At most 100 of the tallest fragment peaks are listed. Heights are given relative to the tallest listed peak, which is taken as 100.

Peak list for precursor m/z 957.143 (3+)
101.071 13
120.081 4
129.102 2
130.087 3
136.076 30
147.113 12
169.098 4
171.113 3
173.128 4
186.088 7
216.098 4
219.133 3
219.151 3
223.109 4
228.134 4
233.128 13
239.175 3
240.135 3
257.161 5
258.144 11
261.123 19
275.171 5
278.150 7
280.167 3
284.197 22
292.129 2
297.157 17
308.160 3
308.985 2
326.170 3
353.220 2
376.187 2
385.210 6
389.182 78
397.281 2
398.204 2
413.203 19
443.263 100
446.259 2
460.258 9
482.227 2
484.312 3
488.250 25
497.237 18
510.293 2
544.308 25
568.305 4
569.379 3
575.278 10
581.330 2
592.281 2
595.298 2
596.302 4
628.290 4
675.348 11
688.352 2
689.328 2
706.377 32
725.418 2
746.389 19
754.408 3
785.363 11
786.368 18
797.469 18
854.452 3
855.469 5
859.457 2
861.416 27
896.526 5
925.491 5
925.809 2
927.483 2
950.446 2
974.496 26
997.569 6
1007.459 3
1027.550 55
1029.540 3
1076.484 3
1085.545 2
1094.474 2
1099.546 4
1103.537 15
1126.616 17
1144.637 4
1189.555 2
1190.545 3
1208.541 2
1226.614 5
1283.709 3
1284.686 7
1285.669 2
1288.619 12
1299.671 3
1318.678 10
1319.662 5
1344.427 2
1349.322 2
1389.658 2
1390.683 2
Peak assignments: 147.113 (y1 +K), 275.171 (y2 +Q), 443.263 (y4 +PA), 544.308 (y5 +T), 675.348 (y6 +M), 746.389 (y7 +A), 861.416 (y8 +D), 974.496 (y9 +L), 1103.537 (y10 +E), 1288.619 (y12 +GQ), 1389.658 (y13 +T), 171.113 (b2 +LG), 284.197 (b3 +L), 397.281 (b4 +L), 484.312 (b5 +S), 129.102 (y1-H2O), 130.087 (y1-NH3), 257.161 (y2-H2O), 258.144 (y2-NH3), 725.418 (b8-H2O), 1299.671 (b14-H2O), 297.157 (int PAQ), 398.204 (int TPAQ), 101.071 (imm(Q)), 136.076 (imm(Y))
Candidate: LGLLSSTADTTGLSYTGQELDAMTPAQK, probability 99%
Mods: none | Molecular formula: C122H201N31O46S | Share of listed intensity explained: 40% | Cleavages seen: 15 of 27 | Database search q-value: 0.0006 | From protein: Probable calcium-transporting ATPase (TBA1, P35315) | Location: 638-665 | Taxon: Trypanosoma brucei | Stretches of unproven order: L1-G2, S6-Y15, G17-Q18, P25-A26

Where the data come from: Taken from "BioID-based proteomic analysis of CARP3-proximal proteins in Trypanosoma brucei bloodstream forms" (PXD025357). Material from Trypanosoma brucei was analysed. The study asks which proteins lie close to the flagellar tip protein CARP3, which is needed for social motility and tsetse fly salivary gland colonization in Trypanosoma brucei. Sample details: material: cells; time: bloodstream form. The protease here was trypsin. Instrument for these spectra: Q Exactive. Multiply charged fragments may be listed at their singly charged m/z, since the data were charge-deconvoluted.